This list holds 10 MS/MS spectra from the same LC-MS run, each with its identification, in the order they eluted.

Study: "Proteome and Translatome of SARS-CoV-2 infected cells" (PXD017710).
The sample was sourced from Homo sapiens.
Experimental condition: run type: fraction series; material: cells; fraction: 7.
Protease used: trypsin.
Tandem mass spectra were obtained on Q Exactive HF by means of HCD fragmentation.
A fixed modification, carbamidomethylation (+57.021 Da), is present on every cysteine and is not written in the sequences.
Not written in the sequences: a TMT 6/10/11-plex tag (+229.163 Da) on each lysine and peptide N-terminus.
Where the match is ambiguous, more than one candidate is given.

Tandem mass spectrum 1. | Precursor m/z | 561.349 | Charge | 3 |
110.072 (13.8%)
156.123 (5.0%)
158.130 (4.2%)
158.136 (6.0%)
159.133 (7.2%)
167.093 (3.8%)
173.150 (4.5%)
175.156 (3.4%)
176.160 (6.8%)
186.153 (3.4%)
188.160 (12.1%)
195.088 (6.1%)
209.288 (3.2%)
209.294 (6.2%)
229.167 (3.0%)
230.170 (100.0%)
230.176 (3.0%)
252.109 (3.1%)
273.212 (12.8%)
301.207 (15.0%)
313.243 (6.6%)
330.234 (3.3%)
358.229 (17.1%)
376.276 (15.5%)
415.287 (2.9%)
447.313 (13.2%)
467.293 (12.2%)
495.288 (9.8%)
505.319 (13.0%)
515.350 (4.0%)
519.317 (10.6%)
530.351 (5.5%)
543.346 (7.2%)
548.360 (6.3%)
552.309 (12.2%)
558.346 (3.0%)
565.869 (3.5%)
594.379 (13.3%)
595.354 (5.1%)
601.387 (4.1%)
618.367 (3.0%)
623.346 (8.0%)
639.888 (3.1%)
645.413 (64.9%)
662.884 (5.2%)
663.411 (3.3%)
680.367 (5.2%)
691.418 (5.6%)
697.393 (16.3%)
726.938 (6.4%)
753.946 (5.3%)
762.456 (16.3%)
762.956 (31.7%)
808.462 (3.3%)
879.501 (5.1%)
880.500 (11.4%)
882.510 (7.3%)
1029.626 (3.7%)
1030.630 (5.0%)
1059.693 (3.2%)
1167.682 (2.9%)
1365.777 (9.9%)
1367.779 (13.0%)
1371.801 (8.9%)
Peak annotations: imm H (110.072), whole tag (230.170), internal-GHG (252.109), a1 (273.212), b1 (301.207), a2 (330.234), b2 (358.229), y1 (376.276), y2 (447.313), a3 (467.293), b3 (495.288), b7^2 (519.317), y6^2 (530.351), internal-GAGK (543.346), y3 (548.360), b4 (552.309), y7^2 (565.869), y8^2 (594.379), a5 (595.354), b9^2 (618.367), b5 (623.346), y4 (645.413), b6 (680.367), y10^2 (691.418), y6 (1059.693)
Likeliest peptide: AGHGAGKPTAK
Probability: 99%
Mods: only the fixed ones; Molecular formula: C66[13C]12H131N18[15N]3O19; Calculated monoisotopic mass: 1681.0244 Da; Intensity explained: 58%; Bonds covered: 10 of 10; Source protein: Prolyl endopeptidase (PREP, P48147)

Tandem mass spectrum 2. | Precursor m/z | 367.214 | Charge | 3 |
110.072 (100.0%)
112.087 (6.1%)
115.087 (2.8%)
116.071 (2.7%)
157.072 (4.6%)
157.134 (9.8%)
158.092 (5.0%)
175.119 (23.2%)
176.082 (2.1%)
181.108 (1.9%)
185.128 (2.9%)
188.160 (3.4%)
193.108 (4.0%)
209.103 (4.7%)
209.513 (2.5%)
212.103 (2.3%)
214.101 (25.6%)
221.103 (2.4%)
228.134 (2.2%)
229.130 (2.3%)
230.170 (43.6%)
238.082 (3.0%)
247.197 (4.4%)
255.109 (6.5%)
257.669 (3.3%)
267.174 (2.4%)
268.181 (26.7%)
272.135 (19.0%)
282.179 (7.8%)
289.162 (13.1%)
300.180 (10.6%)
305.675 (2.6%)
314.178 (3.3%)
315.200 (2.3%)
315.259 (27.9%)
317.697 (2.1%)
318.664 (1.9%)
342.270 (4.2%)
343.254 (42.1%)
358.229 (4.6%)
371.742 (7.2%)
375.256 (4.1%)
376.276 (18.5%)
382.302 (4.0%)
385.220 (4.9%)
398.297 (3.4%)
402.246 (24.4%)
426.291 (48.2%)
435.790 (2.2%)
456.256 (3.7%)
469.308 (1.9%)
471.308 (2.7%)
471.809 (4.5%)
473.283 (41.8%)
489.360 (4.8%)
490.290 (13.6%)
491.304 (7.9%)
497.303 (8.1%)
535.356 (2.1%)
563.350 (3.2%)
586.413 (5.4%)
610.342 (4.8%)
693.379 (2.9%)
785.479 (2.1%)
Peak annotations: imm H (110.072), imm R-NH3 (112.087), internal-AI-CO (157.134), y1-NH3 (158.092), y1 (175.119), internal-HA-CO (181.108), internal-AI (185.128), internal-HA (209.103), internal-IN (228.134), whole tag (230.170), y2-NH3 (272.135), y2 (289.162), y5^2 (305.675), b3^2 (314.178), a1 (315.259), b1 (343.254), y3-NH3 (385.220), y3 (402.246), b2-CH4SO (426.291), y4-NH3 (456.256), y4 (473.283), b2 (490.290), b3-CH4SO (563.350), y5 (610.342), y6-CH4SO (693.379)
Likeliest peptide: IM(+15.99)HAINR
Probability: 99%
Mods: oxidation on M2; Molecular formula: C44[13C]4H83N14[15N]O12S; Calculated monoisotopic mass: 1098.6171 Da; Intensity explained: 68%; Bonds covered: 6 of 6; Source protein: Dipeptidyl peptidase 4 (DPP4, P27487)

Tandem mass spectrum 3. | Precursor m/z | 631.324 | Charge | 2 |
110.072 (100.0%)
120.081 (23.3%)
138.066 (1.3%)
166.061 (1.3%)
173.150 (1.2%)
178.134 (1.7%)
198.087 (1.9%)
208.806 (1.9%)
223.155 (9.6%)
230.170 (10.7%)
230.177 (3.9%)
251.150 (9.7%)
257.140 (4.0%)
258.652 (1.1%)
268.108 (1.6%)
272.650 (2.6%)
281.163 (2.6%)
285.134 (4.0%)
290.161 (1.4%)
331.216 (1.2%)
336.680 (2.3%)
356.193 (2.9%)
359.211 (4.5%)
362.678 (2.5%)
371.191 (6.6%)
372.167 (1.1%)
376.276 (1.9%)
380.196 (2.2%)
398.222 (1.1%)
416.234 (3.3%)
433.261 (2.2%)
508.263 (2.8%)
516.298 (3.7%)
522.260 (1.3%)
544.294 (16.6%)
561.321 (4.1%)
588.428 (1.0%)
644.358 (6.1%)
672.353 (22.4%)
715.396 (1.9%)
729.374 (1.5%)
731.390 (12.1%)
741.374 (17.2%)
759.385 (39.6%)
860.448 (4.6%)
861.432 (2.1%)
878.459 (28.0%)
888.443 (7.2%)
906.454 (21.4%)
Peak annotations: imm H (110.072), imm F (120.081), internal-HL-CO (223.155), whole tag (230.170), internal-HL (251.150), internal-FH-CO (257.140), internal-FH (285.134), a1 (331.216), y3 (356.193), b1 (359.211), internal-SFH (372.167), b2-H2O (398.222), b2 (416.234), a3 (516.298), b7^2 (522.260), b3 (544.294), a4 (644.358), b4 (672.353), a5 (731.390), b5-H2O (741.374), b5 (759.385), a6 (878.459), b6-H2O (888.443), b6 (906.454)
Likeliest peptide: EGQQSFHLS
Probability: 99%
Mods: only the fixed ones; Molecular formula: C52[13C]4H85N14[15N]O18; Calculated monoisotopic mass: 1260.6302 Da; Intensity explained: 86%; Bonds covered: 7 of 8; Source protein: E3 ubiquitin-protein ligase TRIP12 (TRIP12, Q14669)

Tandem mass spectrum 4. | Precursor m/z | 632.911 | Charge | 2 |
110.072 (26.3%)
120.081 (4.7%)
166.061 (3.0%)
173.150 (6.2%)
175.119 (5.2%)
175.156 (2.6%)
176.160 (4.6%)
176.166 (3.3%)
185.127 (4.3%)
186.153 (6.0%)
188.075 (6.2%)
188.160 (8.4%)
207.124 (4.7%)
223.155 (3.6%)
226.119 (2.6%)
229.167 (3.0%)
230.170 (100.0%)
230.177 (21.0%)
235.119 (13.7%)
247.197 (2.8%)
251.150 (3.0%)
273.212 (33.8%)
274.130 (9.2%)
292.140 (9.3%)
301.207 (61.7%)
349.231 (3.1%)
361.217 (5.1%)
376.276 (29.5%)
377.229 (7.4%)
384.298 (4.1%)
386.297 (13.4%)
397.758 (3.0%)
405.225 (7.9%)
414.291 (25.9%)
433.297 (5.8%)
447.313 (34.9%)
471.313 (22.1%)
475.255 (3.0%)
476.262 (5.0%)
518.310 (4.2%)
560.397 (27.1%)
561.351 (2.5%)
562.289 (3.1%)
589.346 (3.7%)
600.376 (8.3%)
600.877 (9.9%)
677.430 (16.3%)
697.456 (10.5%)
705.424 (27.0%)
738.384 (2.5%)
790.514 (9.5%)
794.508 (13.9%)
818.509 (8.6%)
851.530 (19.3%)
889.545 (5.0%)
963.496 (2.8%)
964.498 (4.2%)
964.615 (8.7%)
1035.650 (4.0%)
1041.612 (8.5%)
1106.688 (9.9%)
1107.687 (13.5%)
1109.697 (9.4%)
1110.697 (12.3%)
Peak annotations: imm H (110.072), internal-LA (185.127), internal-PH-CO (207.124), internal-HL-CO (223.155), whole tag (230.170), internal-PH (235.119), internal-HL (251.150), a1 (273.212), internal-GPH (292.140), b1 (301.207), y4^2 (349.231), y1 (376.276), a2 (386.297), y5^2 (397.758), internal-IGPH (405.225), b2 (414.291), y2 (447.313), b3 (471.313), y3 (560.397), a5 (677.430), y4 (697.456), b5 (705.424), a6 (790.514), y5 (794.508), b6 (818.509), y6 (851.530), b7 (889.545), y7 (964.615)
Likeliest peptide: AIGPHLAK
Probability: 99%
Mods: only the fixed ones; Molecular formula: C53[13C]8H103N13[15N]2O13; Calculated monoisotopic mass: 1263.8069 Da; Intensity explained: 71%; Bonds covered: 7 of 7; Source protein: Periplakin (PPL, O60437)

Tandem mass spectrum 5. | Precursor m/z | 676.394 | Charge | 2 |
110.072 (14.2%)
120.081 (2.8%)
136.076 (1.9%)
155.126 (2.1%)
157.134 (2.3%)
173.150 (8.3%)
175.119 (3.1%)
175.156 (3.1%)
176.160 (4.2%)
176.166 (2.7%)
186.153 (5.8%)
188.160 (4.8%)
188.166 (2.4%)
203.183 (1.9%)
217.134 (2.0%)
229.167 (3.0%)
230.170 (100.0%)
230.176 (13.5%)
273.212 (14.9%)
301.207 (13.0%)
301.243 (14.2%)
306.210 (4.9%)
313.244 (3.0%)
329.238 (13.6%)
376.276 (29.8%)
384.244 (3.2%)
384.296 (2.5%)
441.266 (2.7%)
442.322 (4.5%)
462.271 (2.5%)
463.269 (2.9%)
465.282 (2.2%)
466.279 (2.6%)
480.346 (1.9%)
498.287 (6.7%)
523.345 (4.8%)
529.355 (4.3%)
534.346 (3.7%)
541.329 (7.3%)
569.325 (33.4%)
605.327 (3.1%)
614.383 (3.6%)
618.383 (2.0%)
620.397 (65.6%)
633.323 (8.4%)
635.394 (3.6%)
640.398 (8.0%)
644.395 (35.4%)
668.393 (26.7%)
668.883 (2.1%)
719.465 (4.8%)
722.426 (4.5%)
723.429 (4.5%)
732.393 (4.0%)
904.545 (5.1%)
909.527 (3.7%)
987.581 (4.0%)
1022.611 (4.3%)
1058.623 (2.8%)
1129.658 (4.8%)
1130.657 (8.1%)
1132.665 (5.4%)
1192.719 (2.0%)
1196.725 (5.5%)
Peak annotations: imm F (120.081), whole tag (230.170), a1 (273.212), b1 (301.207), y1 (376.276), b2-CH4SO (384.244), b3-CH4SO (441.266), b4-CH4SO (498.287), y2 (523.345), b5-CH4SO (569.325), a5 (605.327), y3 (620.397), b5 (633.323), p-CH4SO^2 (644.395), b6-CH4SO (668.393), y4 (719.465), b6 (732.393), y7 (904.545), y8-CH4SO (987.581)
Likeliest peptide: AM(+15.99)GGAVPFK
Probability: 99%
Mods: oxidation on M2; Molecular formula: C56[13C]8H104N12[15N]2O15S; Calculated monoisotopic mass: 1350.7735 Da; Intensity explained: 64%; Bonds covered: 6 of 8; Source protein: Phosphoserine phosphatase (PSPH, P78330)
Likely also present: VISVSTGTK, charge 2, m/z 675.42; its peaks: b2 (442.322), b3 (529.355), y3 (534.346), y4 (635.394), y5 (722.426)

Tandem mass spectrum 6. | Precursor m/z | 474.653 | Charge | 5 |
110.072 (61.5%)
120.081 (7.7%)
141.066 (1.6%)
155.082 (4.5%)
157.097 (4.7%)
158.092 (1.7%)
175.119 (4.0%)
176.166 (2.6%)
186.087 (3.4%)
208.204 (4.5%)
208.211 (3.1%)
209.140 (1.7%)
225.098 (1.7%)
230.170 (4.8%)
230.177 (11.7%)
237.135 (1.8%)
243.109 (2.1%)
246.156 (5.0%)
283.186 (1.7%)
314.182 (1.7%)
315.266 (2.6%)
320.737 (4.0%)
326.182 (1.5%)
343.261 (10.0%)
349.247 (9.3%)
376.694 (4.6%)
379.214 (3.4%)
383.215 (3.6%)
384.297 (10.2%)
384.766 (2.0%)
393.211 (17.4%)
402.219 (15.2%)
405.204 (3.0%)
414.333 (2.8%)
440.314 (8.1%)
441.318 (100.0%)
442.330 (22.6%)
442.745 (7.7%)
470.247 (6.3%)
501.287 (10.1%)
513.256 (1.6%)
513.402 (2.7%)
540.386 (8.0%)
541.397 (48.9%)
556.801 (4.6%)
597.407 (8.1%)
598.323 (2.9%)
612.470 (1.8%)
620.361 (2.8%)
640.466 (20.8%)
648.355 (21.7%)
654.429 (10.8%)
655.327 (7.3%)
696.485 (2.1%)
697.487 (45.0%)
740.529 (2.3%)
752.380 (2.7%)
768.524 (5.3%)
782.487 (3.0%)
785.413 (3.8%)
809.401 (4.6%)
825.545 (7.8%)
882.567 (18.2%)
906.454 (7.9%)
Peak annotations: imm H (110.072), imm F (120.081), y1-NH3 (158.092), y1 (175.119), whole tag (230.170), y2 (246.156), y7^2 (376.694), y3 (383.215), b5^2 (393.211), b2 (402.219), y8^2 (405.204), b6^2 (442.745), y4 (470.247), b3 (501.287), y10-H2O^2 (513.256), b8^2 (556.801), b9-H2O^2 (598.323), a4 (620.361), b4 (648.355), y6 (655.327), y7 (752.380), b5 (785.413), y8 (809.401), y9 (906.454)
Likeliest peptide: GDVFHVLDTLHPGPGQSHAR
Probability: 99%
Mods: only the fixed ones; Molecular formula: C102[13C]4H162N31[15N]O30; Calculated monoisotopic mass: 2368.2239 Da; Intensity explained: 34%; Bonds covered: 14 of 19; Source protein: Tight junction protein ZO-3 (TJP3, O95049)

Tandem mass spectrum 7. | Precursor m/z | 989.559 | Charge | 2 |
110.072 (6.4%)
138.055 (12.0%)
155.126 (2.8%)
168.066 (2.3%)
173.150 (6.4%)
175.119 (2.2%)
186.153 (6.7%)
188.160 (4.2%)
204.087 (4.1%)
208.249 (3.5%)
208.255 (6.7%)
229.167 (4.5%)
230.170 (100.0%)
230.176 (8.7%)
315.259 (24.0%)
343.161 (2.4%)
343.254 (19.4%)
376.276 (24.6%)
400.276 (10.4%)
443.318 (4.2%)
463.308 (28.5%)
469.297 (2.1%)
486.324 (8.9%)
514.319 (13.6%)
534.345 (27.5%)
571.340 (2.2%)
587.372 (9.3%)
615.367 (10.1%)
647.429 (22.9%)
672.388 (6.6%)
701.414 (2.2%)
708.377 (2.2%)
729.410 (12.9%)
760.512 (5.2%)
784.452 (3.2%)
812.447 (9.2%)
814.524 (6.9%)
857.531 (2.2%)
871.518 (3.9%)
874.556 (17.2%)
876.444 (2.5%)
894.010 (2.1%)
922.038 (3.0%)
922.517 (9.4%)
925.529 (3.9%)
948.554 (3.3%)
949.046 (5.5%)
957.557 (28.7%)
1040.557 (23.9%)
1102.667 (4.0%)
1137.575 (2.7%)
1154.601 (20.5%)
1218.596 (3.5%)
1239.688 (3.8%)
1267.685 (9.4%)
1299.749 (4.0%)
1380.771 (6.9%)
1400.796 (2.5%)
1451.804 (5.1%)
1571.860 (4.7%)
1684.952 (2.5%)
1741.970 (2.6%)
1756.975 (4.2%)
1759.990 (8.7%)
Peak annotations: whole tag (230.170), a1 (315.259), internal-LDN (343.161), b1 (343.254), y1 (376.276), b2 (400.276), y2 (463.308), a3 (486.324), b3 (514.319), y3 (534.345), a4 (587.372), b4 (615.367), y4 (647.429), b5 (672.388), a6 (701.414), b6 (729.410), y5 (760.512), b7-CH4SO (812.447), y6-NH3 (857.531), y6 (874.556), b7 (876.444), b8-CH4SO (925.529), p-CH4SO^2 (957.557), b9-CH4SO (1040.557), y8 (1102.667), b10-CH4SO (1154.601), b10 (1218.596), b11-CH4SO (1267.685), y11-CH4SO (1299.749), b12-CH4SO (1380.771), y12-CH4SO (1400.796), b13-CH4SO (1451.804), y14-CH4SO (1571.860)
Likeliest peptide: IGNTGGM(+15.99)LDNILASK
Probability: 99%
Mods: oxidation on M7; Molecular formula: C79[13C]8H150N20[15N]2O27S; Calculated monoisotopic mass: 1977.0971 Da; Intensity explained: 77%; Bonds covered: 13 of 14; Source protein: ATP-citrate synthase (ACLY, P53396)

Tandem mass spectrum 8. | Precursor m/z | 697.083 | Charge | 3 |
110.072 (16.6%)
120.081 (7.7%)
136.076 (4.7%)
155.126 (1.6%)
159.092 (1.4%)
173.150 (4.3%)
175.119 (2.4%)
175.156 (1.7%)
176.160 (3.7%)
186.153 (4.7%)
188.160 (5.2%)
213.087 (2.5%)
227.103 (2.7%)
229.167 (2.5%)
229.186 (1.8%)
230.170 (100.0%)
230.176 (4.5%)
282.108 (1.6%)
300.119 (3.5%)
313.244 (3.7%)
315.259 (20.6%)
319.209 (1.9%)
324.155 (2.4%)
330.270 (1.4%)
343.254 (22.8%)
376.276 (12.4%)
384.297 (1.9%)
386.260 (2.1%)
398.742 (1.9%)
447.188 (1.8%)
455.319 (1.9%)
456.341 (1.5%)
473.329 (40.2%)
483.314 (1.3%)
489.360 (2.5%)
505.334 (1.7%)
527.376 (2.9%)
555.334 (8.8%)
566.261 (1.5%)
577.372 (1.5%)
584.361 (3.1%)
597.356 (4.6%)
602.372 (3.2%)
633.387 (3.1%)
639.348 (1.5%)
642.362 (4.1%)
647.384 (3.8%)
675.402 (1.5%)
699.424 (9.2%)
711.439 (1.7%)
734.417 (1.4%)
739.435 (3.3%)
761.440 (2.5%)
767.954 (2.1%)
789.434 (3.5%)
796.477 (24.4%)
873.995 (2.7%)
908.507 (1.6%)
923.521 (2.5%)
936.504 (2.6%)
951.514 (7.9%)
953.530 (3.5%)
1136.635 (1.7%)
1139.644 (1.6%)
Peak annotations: imm F (120.081), internal-PD (213.087), internal-PE (227.103), whole tag (230.170), internal-PDS-H2O (282.108), internal-PDS (300.119), a1 (315.259), internal-PPE (324.155), b1 (343.254), y1 (376.276), y5^2 (398.742), internal-PDSF (447.188), y2-H2O (455.319), y2 (473.329), internal-FK (505.334), b3 (555.334), y6^2 (577.372), y3-H2O (584.361), y3 (602.372), b4 (642.362), b7^2 (647.384), y4 (699.424), internal-SFFK (739.435), a5 (761.440), y9^2 (767.954), b5 (789.434), y5 (796.477), y11^2 (873.995), a6 (908.507), b6 (936.504), internal-PDSFFK (951.514)
Likeliest peptide: LPDSFFKPPEPK
Probability: 99%
Mods: only the fixed ones; Molecular formula: C92[13C]12H160N17[15N]3O24; Calculated monoisotopic mass: 2088.2228 Da; Intensity explained: 76%; Bonds covered: 10 of 11; Source protein: Transcriptional coactivator YAP1 (YAP1, P46937)

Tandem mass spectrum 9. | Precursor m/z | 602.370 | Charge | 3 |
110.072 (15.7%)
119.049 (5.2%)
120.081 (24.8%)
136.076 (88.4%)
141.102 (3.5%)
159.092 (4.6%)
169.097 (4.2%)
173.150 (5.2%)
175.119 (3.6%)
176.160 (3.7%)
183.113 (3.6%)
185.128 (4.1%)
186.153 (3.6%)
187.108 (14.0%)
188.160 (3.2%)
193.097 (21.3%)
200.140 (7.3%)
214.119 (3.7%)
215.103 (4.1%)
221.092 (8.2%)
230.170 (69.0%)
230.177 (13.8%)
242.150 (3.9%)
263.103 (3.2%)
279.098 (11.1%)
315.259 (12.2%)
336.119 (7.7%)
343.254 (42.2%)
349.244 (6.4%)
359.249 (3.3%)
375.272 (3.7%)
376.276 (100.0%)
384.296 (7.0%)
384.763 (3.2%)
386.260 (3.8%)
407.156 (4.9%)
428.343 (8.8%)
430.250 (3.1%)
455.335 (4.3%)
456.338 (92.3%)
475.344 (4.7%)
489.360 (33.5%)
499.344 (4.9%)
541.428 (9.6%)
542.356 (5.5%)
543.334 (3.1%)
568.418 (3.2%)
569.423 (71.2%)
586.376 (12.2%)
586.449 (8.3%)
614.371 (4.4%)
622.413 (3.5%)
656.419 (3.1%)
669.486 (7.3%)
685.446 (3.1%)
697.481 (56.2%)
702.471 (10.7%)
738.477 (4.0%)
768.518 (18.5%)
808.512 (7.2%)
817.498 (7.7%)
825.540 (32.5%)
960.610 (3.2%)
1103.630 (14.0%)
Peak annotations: imm Y (136.076), internal-DV-CO (187.108), internal-GY-CO (193.097), internal-VN (214.119), internal-DV (215.103), internal-GY (221.092), whole tag (230.170), internal-IQ (242.150), internal-YD (279.098), a1 (315.259), internal-GYD (336.119), b1 (343.254), y1-NH3 (359.249), y1 (376.276), internal-AGYD (407.156), a2 (428.343), b2 (456.338), y2 (489.360), a3 (541.428), b3 (569.423), y3-NH3 (586.376), a4 (669.486), y4-NH3 (685.446), b4 (697.481), y4 (702.471), b5 (768.518), b6-NH3 (808.512), y5 (817.498), b6 (825.540), b8 (1103.630)
Likeliest peptide: LLIQAGYDVNIK
Probability: 99%
Mods: only the fixed ones; Molecular formula: C78[13C]8H143N17[15N]2O22; Calculated monoisotopic mass: 1804.0864 Da; Intensity explained: 80%; Bonds covered: 10 of 11; Source protein: Protein phosphatase 1 regulatory subunit 12A (PPP1R12A, O14974)

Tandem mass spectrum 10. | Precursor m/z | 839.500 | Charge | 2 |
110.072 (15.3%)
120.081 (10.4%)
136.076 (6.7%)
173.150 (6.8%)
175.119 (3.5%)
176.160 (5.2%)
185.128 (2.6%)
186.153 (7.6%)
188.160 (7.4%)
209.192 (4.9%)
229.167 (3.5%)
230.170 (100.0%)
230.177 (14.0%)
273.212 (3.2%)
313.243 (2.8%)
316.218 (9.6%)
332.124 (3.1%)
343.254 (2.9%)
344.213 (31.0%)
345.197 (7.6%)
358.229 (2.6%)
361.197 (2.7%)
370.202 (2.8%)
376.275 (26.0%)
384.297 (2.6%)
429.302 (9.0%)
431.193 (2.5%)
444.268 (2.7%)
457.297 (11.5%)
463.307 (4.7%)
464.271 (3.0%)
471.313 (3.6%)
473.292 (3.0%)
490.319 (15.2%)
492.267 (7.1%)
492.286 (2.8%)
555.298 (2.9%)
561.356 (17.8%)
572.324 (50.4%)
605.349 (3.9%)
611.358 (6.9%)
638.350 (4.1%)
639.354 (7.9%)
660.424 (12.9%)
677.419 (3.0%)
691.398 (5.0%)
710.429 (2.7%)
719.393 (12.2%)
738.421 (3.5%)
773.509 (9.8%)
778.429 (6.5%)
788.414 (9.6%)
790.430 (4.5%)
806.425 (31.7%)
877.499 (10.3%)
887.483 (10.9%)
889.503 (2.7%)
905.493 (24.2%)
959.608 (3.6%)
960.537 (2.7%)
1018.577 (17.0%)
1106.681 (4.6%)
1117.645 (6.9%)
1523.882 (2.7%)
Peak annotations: imm F (120.081), whole tag (230.170), a1 (316.218), b1 (344.213), y1 (376.275), a2 (429.302), b2 (457.297), y2-NH3 (473.292), y2 (490.319), b3-NH3 (555.298), y3 (561.356), b3 (572.324), y9^2 (611.358), y4 (660.424), a4 (691.398), b4 (719.393), y5 (773.509), a5 (778.429), b5-H2O (788.414), b5 (806.425), a6 (877.499), b6-H2O (887.483), b6 (905.493), y7 (959.608), b7 (1018.577), y8 (1106.681), b8 (1117.645)
Likeliest peptide: NLDFSVIVANK
Probability: 99%
Mods: only the fixed ones; Molecular formula: C71[13C]8H130N16[15N]2O21; Calculated monoisotopic mass: 1676.9867 Da; Intensity explained: 73%; Bonds covered: 10 of 10; Source protein: Desmoglein-2 (DSG2, Q14126)